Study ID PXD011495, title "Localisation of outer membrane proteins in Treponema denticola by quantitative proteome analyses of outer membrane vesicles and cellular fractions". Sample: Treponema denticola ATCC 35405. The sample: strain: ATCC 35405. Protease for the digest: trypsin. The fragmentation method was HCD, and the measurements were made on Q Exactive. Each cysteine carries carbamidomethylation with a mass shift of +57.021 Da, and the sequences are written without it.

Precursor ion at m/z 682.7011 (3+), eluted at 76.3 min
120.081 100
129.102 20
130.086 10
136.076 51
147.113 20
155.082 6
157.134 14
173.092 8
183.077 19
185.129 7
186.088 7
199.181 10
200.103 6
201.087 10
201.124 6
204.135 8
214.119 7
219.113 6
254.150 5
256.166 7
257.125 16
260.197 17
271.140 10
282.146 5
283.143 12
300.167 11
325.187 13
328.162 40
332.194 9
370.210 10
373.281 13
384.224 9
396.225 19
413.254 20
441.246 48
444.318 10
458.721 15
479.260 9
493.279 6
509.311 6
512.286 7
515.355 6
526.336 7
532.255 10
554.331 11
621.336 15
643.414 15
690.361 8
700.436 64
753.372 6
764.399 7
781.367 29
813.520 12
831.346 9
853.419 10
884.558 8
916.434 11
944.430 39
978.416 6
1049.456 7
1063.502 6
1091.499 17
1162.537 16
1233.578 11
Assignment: IIEHGACYFAAIGGAAALIK
Confidence in the match: very high, 99%
Other possibilities: none found
Modifications: only the fixed ones; Elemental formula: C94H148N24O25S; Calculated monoisotopic mass: 2045.0768 Da; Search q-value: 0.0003; Source protein: Hydro-lyase, tartrate/fumarate family, beta subunit (TDE_1521, Q73MI7); Location: 115-134
Assignments:
mz,ion
120.081,imm. F
129.102,y1-H2O
130.086,y1-NH3
136.076,imm. Y
147.113,y1
157.134,AI-CO internal
185.129,AI internal
186.088,GGA internal
199.181,a2
200.103,GAA internal
214.119,AAA internal
219.113,FA internal
256.166,AAI internal
257.125,GGAA internal
260.197,y2
271.140,GAAA internal
373.281,y3
444.318,y4
493.279,b4
515.355,y5
621.336,b6
643.414,y7
700.436,y8
753.372,a7
781.367,b7
813.520,y9
884.558,y10
916.434,a8
944.430,b8
1063.502,a9
1091.499,b9
1162.537,b10
1233.578,b11